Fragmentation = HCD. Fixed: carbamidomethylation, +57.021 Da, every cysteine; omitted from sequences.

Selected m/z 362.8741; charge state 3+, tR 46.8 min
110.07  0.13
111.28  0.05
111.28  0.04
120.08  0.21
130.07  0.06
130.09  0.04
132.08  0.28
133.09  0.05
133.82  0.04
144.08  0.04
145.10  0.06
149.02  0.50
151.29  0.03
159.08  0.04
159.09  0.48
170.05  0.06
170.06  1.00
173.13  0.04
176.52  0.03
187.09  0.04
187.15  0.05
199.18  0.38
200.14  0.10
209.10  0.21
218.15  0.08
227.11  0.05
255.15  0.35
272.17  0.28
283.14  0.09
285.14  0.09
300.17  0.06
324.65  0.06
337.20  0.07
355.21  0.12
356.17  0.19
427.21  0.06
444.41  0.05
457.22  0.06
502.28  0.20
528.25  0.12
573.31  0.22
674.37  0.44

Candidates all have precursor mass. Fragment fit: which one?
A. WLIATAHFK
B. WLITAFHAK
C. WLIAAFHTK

WLITAFHAK, option B.

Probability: 99%
Fragment assignments: 159.09 imm W | 674.37 y6 | 272.17 a2 | 573.31 y5 | 120.08 imm F | 502.28 y4 | 356.17 int. AFH | 110.07 imm H | 355.21 y3 | 218.15 y2 | 337.20 y3-H2O | 457.22 int. TAFH | 300.17 b2 | 427.21 int. AFHA | 130.09 y1-NH3